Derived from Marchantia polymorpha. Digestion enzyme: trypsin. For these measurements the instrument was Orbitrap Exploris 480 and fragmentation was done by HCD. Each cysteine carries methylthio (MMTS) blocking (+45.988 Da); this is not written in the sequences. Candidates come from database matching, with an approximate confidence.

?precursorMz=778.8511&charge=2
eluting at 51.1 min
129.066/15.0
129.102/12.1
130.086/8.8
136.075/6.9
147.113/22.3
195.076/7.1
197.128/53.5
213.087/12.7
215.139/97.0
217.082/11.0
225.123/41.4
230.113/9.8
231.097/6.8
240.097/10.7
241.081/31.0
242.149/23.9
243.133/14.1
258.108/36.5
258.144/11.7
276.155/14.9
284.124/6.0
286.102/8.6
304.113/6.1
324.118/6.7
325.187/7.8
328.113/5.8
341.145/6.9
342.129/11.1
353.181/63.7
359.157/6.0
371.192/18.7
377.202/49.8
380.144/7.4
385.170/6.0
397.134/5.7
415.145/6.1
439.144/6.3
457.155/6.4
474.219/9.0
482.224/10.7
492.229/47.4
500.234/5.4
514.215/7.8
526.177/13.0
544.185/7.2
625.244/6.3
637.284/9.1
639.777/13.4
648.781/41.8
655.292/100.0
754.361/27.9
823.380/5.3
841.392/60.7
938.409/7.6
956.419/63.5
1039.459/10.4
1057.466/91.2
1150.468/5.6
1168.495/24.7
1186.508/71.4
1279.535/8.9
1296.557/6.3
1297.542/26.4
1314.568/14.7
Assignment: ELQETDSVYDTEK
Probability: 99%
Monoisotopic mass: 1555.6890 Da; Intensity explained: 83%; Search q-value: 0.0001; Taxon: Marchantia polymorpha; Observed mass: 1555.688 Da; Order not shown by the fragments: E1-L2
Peak annotations: 129.10 [y1-H2O+]; 130.09 [y1-NH3+]; 136.08 [immonium Y]; 147.11 [y1+]; 213.09 [internal ET-H2O]; 215.14 [a2+]; 217.08 [internal TD]; 225.12 [b2-H2O+]; 230.11 [internal QE-CO]; 231.10 [internal ET]; 240.10 [internal QE-H2O]; 242.15 [internal LQ]; 243.13 [b2+]; 258.11 [internal QE]; 258.14 [y2-H2O+]; 276.16 [y2+]; 286.10 [internal TDS-H2O]; 304.11 [internal TDS]; 341.15 [internal QET-H2O]; 353.18 [b3-H2O+]; 359.16 [internal QET]; 371.19 [b3+]; 377.20 [y3+]; 380.14 [internal YDT]; 474.22 [y4-H2O+]; 482.22 [b4-H2O+]; 492.23 [y4+]; 500.23 [b4+]; 637.28 [y5-H2O+]; 648.78 [y11-H2O++]; 655.29 [y5+]; 754.36 [y6+]; 823.38 [y7-H2O+]; 841.39 [y7+]; 938.41 [y8-H2O+]; 956.42 [y8+]; 1039.46 [y9-H2O+]; 1057.47 [y9+]; 1168.50 [y10-H2O+]; 1186.51 [y10+]; 1296.56 [y11-H2O+]; 1297.54 [y11-NH3+]; 1314.57 [y11+]